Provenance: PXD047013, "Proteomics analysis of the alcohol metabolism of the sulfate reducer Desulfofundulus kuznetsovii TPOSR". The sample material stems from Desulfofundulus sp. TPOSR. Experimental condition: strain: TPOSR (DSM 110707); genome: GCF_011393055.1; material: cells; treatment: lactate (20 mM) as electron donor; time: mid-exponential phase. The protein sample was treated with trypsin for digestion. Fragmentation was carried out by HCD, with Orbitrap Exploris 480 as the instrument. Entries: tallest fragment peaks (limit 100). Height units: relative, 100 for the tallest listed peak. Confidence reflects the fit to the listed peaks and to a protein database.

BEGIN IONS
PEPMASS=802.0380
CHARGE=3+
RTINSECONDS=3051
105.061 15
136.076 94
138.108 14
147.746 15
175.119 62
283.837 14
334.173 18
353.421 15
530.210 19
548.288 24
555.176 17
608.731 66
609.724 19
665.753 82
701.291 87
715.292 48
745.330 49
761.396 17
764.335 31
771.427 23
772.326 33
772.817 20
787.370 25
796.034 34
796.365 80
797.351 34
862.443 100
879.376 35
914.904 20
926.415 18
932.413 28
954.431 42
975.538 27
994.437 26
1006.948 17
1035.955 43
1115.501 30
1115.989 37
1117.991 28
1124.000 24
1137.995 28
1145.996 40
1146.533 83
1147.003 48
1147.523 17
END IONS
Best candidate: IGYYGFGQYENVITNVMLER with a calcium ion in place of two protons (+37.947 Da); the site is not settled, possible, 40%
Assignments: y1 at 175.119; y4 at 548.288; y6 at 761.396; y7 at 862.443; y8 at 975.538; y16 2+ at 954.431; y17 2+ at 1035.955; y18 3+ at 745.330; y19 2+ at 1145.996; y19 3+ at 764.335; b3 at 334.173; precursor-H2O 3+ at 796.034; precursor-NH3 3+ at 796.365; immonium Y at 136.076